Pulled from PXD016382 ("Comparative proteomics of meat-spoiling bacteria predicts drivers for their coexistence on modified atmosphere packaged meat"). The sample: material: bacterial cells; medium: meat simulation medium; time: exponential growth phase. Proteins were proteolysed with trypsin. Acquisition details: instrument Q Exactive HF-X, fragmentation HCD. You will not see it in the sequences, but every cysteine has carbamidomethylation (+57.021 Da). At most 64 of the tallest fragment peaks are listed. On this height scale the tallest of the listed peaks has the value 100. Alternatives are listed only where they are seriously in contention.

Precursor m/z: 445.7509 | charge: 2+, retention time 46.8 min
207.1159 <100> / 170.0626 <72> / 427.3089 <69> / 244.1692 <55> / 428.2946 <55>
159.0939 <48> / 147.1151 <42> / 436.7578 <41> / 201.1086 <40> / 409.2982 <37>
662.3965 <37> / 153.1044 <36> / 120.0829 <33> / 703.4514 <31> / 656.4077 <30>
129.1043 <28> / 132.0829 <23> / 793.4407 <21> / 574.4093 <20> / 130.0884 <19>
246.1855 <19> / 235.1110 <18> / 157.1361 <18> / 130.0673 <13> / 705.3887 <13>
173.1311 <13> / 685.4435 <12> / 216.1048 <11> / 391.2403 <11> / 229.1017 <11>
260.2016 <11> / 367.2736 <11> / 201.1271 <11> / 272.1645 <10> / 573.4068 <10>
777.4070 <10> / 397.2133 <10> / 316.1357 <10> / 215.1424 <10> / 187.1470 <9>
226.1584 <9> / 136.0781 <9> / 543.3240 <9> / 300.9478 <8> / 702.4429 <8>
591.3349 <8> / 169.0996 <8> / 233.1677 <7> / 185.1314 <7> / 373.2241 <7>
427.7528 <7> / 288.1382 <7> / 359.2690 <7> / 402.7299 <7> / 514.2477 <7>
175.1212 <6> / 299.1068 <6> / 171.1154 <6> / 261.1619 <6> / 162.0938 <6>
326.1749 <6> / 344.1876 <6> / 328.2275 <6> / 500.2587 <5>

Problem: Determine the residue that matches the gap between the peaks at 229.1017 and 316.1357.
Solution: The distance between the peaks is 87.0340, which fits the residue mass of serine (S), 87.0320.

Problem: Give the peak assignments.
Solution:
m/z 147.1151: y1 +K
m/z 244.1692: y2 +P
m/z 391.2403: y3 +F
m/z 662.3965: y6 +SIA
m/z 793.4407: y7 +M
m/z 229.1017: b2 +PM
m/z 316.1357: b3 +S
m/z 500.2587: b5 +IA
m/z 129.1043: y1-H2O
m/z 130.0884: y1-NH3
m/z 226.1584: y2-H2O
m/z 201.1086: a2
m/z 288.1382: a3
m/z 272.1645: int(SIA)
m/z 120.0829: immonium F

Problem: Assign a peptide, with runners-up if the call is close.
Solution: PMSIAFPK 99%

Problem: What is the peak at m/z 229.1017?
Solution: The signal at m/z 229.1017 corresponds to b2, namely the first 2 residues (PM), charge 1+.

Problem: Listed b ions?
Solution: b2, b3 and b5.